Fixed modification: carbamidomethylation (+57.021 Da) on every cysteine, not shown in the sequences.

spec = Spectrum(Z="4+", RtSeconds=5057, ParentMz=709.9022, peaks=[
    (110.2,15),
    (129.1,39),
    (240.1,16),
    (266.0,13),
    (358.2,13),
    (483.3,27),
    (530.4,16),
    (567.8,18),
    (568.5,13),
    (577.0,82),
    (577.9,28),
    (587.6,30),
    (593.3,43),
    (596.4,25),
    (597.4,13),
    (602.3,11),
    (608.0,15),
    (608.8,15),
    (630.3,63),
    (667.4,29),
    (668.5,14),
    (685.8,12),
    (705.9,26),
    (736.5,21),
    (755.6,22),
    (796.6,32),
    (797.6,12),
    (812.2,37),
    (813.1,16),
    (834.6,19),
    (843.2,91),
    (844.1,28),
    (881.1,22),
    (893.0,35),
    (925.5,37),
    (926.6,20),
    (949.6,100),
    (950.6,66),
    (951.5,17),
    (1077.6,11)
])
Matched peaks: 602.3 -> y5, 949.6 -> y8 +PSY, 1077.6 -> y9 +Q, 608.0 -> y10^2 +H, 843.2 -> y14^2, 893.0 -> y15^2 +V, 483.3 -> b5, 596.4 -> b6 +L, 667.4 -> b7 +A, 796.6 -> b8 +E, 925.5 -> b9 +E, 577.0 -> b11^2 +KV, 755.6 -> b14^2 +PLF, 812.2 -> b15^2 +I, 587.6 -> b16^3 +H, 630.3 -> b17^3 +Q, 129.1 -> a1, 110.2 -> imm. H, 597.4 -> b6 13C, 668.5 -> b7 13C, 797.6 -> b8 13C, 926.6 -> b9 13C, 950.6 -> y8 13C
Ranked matches:
  RAAAILAEEKVPLFIHQPSYSILNR | almost certain
Modifications: none | Chemical formula: C130H210N36O35 | Theoretical neutral mass: 2835.5759 Da | Precursor error: +1.3 ppm | Explained intensity: 71% | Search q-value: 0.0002 | Measured neutral mass: 2835.580 Da

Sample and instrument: The study covers Rhizobium sp. Leaf68 and Sphingomonas sp. Leaf257. Proteins were subjected to digestion with trypsin. Instrument: Orbitrap Fusion (fragmentation by HCD). MS2 resolution: low (0.5 m/z tolerance).